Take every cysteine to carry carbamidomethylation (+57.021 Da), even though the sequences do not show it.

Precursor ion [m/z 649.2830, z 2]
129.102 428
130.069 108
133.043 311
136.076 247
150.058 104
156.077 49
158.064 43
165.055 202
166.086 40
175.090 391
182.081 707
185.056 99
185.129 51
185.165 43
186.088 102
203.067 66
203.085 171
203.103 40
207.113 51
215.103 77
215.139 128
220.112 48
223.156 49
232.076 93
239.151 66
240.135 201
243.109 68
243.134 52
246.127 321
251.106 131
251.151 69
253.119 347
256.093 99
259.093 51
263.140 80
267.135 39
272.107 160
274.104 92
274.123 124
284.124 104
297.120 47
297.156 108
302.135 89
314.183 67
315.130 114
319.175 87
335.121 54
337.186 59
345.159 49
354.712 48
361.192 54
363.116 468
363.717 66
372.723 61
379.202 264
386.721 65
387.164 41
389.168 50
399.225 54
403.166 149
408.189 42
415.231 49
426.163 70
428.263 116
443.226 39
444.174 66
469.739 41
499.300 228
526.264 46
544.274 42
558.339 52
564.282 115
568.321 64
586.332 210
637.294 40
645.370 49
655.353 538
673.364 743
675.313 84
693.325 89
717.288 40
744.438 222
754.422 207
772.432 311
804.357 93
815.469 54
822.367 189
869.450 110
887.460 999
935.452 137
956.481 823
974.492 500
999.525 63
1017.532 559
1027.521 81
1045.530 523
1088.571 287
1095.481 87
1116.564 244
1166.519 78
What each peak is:
| m/z | ion |
|---|---|
| 133.043 | C(cam) immonium |
| 150.058 | y1 |
| 175.090 | a2 |
| 203.085 | b2 |
| 251.106 | y2 |
| 335.121 | a3 |
| 361.192 | y3-H2O |
| 363.116 | b3 |
| 379.202 | y3 |
| 564.282 | y5 |
| 675.313 | y6-H2O |
| 693.325 | y6 |
| 804.357 | y7-H2O |
| 822.367 | y7 |
| 935.452 | y8 |
| 1095.481 | y9 |
| 1166.519 | y10 |
Plausible peptides:
  MACLEEGQKTM 99%
Calculated monoisotopic mass: 1296.5512 Da
Mass error: +0.2 ppm
Explained intensity: 18%
Cleavages seen: 9 of 10
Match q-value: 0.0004
Source protein: J domain-containing protein (dnj-7, P91189)
Location: 271-281
Neutral mass: 1296.551 Da
Cleavage: one end was not made by the enzyme
Order taken from the database: G7-Q8

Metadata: The sample comes from Caenorhabditis elegans. The sample: strain: syp-4::ha(ie29); gfp::cosa-1(meIs8); genotype: HA-tagged SYP-4, GFP-tagged COSA-1; material: meiotic nuclei from germline; time: young adult (48 hours after L1); medium: peptone-enriched nematode growth medium with E. coli OP50; treatment: bait: anti-HA antibody (SYP-4::HA); extract: anti-HA immunoprecipitation, in-gel digestion. Enzyme used for proteolysis: chymotrypsin.